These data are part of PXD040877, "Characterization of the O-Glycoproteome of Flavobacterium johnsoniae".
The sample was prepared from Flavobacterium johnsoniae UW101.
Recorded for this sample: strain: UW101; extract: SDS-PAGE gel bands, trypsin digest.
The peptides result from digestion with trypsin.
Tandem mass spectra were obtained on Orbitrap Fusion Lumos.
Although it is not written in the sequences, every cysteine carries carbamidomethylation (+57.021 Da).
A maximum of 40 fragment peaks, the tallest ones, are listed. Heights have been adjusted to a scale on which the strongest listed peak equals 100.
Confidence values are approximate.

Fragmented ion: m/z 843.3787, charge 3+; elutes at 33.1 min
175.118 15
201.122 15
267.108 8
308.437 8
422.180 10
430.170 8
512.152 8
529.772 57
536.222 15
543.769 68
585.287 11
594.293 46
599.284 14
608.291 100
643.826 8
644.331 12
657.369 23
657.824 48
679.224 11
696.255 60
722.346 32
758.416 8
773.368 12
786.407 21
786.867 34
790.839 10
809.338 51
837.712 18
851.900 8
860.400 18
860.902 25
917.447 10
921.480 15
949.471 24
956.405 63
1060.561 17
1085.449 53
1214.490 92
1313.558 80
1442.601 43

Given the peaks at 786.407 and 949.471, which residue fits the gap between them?
Measured gap 163.064 versus residue mass 163.063: a match to tyrosine (Y).

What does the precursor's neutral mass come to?
The expression (m/z − 1.00728) × 3 evaluates to 2527.114 Da.

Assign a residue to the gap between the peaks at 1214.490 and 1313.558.
Spacing 99.068 -> valine (V), residue mass 99.068.

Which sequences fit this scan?
VTGRKDEYHEVEEFICNSCR (prob. 0.99)

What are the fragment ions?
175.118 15 y1
201.122 15 b2
267.108 8 int. HE
308.437 8 ?
422.180 10 y3
430.170 8 int. EYH
512.152 8 ?
529.772 57 ?
536.222 15 y4
543.769 68 b9++
585.287 11 ?
594.293 46 ?
599.284 14 b10-H2O++
608.291 100 b10++
643.826 8 ?
644.331 12 ?
657.369 23 b6
657.824 48 b11++
679.224 11 y5-NH3
696.255 60 y5
722.346 32 b12++
758.416 8 a7
773.368 12 ?
786.407 21 b7
786.867 34 b13++
790.839 10 ?
809.338 51 y6
837.712 18 precursor-NH3+++
851.900 8 ?
860.400 18 b14++
860.902 25 b14++ iso1
917.447 10 ?
921.480 15 a8
949.471 24 b8
956.405 63 y7
1060.561 17 ?
1085.449 53 y8
1214.490 92 y9
1313.558 80 y10
1442.601 43 y11

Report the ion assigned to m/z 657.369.
The ion at m/z 657.369 is b6, corresponding to the first 6 residues (VTGRKD), charge 1+.

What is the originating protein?
NADH dehydrogenase subunit G (nuoG, A5FKK1), residues 256 to 275.